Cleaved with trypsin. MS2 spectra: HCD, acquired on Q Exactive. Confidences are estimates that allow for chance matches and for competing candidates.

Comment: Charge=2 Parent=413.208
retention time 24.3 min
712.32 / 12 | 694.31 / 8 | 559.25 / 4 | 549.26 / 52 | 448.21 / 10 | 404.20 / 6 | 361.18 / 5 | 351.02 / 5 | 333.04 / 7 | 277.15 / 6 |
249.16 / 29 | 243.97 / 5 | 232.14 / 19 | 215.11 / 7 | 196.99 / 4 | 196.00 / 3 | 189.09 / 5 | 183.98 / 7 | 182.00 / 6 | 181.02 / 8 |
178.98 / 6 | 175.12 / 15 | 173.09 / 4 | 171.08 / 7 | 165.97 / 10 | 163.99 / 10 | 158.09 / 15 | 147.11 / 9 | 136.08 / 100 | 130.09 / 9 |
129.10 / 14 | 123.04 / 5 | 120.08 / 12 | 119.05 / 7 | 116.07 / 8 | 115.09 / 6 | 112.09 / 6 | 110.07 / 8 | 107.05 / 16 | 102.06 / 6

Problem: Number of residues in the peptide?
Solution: Number of residues: 7.

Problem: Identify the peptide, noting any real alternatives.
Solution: LYTSEGR, probability 99%

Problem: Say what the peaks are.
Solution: 102.06 (imm E), 112.09 (imm R-NH3), 136.08 (imm Y), 158.09 (y1-NH3), 171.08 (TS-H2O internal), 175.12 (y1), 189.09 (TS internal), 215.11 (y2-NH3), 232.14 (y2), 249.16 (a2), 277.15 (b2), 361.18 (y3), 404.20 (parent-H2O^2), 448.21 (y4), 549.26 (y5), 694.31 (y6-H2O), 712.32 (y6)

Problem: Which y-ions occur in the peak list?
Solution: y1, y2, y3, y4, y5 and y6.

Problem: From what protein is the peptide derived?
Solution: Bm6940 (Bm6940, A0A0J9XZE2), residues 80 to 86.

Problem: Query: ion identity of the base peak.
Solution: The peak at m/z 136.08 is imm Y: the immonium ion of tyrosine.

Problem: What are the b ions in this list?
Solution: b2.